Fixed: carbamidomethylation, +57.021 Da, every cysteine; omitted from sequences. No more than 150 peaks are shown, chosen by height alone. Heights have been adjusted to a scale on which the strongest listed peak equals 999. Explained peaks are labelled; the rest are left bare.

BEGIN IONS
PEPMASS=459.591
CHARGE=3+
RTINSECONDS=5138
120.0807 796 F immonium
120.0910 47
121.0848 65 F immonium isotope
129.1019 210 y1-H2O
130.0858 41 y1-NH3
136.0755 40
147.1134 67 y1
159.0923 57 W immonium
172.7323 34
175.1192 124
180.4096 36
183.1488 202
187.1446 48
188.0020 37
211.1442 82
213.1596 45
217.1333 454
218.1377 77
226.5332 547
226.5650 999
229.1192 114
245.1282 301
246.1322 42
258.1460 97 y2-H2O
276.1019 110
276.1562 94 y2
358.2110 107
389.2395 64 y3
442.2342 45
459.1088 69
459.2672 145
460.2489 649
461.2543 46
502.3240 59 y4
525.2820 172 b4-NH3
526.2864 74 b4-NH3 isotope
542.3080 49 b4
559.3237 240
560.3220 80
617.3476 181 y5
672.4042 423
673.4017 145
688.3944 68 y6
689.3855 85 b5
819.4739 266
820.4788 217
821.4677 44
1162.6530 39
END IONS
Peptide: KLWNFADLLEK
Assignment confidence: 0.99
Lower-ranked matches: -
Monoisotopic mass: 1375.7500 Da | Intensity explained: 27% | Backbone bonds with an ion: 7 of 10 | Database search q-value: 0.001 | Taxon: Fervidobacterium pennivorans | Order not fixed by the main ion series: K1-N4

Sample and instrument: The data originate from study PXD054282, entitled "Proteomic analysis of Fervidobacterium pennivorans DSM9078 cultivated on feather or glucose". Source organism: Fervidobacterium pennivorans DSM 9078. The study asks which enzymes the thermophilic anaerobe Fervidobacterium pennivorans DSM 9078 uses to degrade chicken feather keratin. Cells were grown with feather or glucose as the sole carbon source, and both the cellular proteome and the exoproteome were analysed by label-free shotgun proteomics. Sample details: strain: DSM 9078; genome: CP003260. The proteins underwent trypsin digestion. Acquisition was done on Orbitrap Exploris 480.